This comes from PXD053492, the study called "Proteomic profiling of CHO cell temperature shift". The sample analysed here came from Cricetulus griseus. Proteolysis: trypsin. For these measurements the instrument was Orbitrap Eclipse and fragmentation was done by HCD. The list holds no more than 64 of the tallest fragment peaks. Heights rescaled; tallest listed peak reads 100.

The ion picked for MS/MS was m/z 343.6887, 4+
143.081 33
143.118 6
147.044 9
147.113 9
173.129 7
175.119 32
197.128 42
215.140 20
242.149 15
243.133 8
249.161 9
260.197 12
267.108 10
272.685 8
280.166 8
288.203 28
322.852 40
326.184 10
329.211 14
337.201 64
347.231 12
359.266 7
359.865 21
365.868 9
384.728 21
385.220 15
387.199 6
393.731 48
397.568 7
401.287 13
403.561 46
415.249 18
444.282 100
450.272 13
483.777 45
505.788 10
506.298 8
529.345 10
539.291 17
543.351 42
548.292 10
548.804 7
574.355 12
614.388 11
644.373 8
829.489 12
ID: YLEHGKDQLLR [almost certain]
Modified residues: none
Chemical formula: C61H98N18O18
Cleavages seen: 9 of 10
Order not shown by the fragments: G5-K6
Assignments: 175.119 [y1], 288.203 [y2], 401.287 [y3], 529.345 [y4], 644.373 [y5], 829.489 [y7], 415.249 [y7^2+], 483.777 [y8^2+], 322.852 [y8^3+], 365.868 [y9^3+], 403.561 [y10^3+], 539.291 [y9-18^2+], 249.161 [a2]
Probable second peptide in the scan: AAVPSIK, charge 2, m/z 343.21; its peaks: 143.081 [b2], 147.113 [y1], 242.149 [b3], 260.197 [y2], 347.231 [y3], 444.282 [y4], 543.351 [y5], 614.388 [y6]